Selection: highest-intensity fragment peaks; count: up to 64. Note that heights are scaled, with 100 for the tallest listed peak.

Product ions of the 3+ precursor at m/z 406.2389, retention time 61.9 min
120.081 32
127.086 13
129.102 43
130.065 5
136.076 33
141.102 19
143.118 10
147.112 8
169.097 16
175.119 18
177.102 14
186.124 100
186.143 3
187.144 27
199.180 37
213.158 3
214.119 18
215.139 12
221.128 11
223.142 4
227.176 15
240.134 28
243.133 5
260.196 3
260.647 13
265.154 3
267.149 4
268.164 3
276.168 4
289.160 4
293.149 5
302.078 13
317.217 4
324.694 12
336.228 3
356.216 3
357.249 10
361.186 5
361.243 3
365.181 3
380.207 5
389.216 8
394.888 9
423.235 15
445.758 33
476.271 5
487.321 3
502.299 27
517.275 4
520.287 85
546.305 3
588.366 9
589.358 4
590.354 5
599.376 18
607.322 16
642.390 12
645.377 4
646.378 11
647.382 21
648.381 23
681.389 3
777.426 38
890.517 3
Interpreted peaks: 175.119 [y1 +R], 276.168 [y2 +T], 423.235 [y3 +F], 520.287 [y4 +P], 260.647 [y4(2+)], 648.381 [y5 +K], 324.694 [y5(2+)], 777.426 [y6 +E], 389.216 [y6(2+)], 890.517 [y7 +L], 445.758 [y7(2+)], 502.299 [y8(2+) +L], 214.119 [b2 +NV], 380.207 [y6-H2O(2+)], 186.124 [a2], 199.180 [internal LL-CO], 213.158 [internal VL], 215.139 [internal LE-CO], 227.176 [internal LL], 243.133 [internal LE], 356.216 [internal LLE], 120.081 [imm. F]
Candidates, best first:
  NVLLEKPFTR: 99%
Modified residues: none
Calculated mass: 1215.6976 Da
Precursor mass error: -2.2 ppm
Matched intensity: 55%
Cleavages seen: 8 of 9
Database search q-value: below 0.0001
Source protein: Oxidoreductase (BSQ49_08400, A0A3Q8CMA5)
Position in protein: 92-101
Protein's organism: Liquorilactobacillus hordei
Neutral mass: 1215.695 Da

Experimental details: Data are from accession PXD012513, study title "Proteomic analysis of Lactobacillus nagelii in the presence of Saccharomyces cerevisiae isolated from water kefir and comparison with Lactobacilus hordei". Experimental condition: organism: Liquorilactobacillus hordei; strain: TMW 1.1822; material: whole culture cells; treatment: none (single culture); time: 10 hour; medium: water kefir medium. The peptides result from digestion with trypsin. The instrument in this experiment was Q Exactive HF; ions were fragmented by HCD.